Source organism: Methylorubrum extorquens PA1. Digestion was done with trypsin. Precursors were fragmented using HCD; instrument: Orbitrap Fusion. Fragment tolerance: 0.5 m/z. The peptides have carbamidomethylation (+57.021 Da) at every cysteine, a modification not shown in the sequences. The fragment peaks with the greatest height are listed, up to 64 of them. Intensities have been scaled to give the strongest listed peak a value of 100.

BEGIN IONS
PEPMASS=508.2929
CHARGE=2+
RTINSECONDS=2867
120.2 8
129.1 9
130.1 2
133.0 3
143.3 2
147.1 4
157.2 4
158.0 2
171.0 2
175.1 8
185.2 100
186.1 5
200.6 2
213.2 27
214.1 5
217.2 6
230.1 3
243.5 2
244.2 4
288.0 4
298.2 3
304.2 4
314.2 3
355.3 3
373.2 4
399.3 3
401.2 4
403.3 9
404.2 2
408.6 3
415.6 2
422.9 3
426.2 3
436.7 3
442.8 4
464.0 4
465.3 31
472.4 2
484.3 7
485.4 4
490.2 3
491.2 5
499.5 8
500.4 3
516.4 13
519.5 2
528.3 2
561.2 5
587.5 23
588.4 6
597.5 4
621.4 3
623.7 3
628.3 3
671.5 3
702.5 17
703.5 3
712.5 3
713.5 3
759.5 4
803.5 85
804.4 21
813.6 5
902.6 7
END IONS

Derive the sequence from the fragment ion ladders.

In neutral form, the 2+ precursor at m/z 508.2929 has a mass of 1014.571 Da.

y ions read from the C-terminal end; the starting point is water plus a proton (19.018):
y1 175.1: +156.1 = R
y2 304.2: +129.1 = E
y3 403.3: +99.1 = V
y4 516.4: +113.1 = L/I
y5 587.5: +71.1 = A
y6 702.5: +115.0 = D
y7 803.5: +101.0 = T
y8 902.6: +99.1 = V
MH+ - last y ion: 113.0 = L/I

b series read N-terminus first; origin at a proton (1.007):
b2 213.2: +212.2 = a gap consistent with D + P, or L/I + V
b3 314.2: +101.0 = T
b? 712.5: +398.3 = a gap, not read here
Between the last b ion and the whole peptide (MH+ - H2O): 285.1 = a gap consistent with E + R, or V + W

The matched peptide reads LVTDALVER and has a calculated mass of 1014.571 Da. Note that the steps do not separate L from I.

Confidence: very high, 99%
Peak identities:
157.2,y1-H2O
175.1,y1
185.2,a2
213.2,b2
304.2,y2
314.2,b3
401.2,a4
403.3,y3
404.2,y3 isotope
516.4,y4
587.5,y5
588.4,y5 isotope
702.5,y6
703.5,y6 isotope
712.5,b7
803.5,y7
804.4,y7 isotope
902.6,y8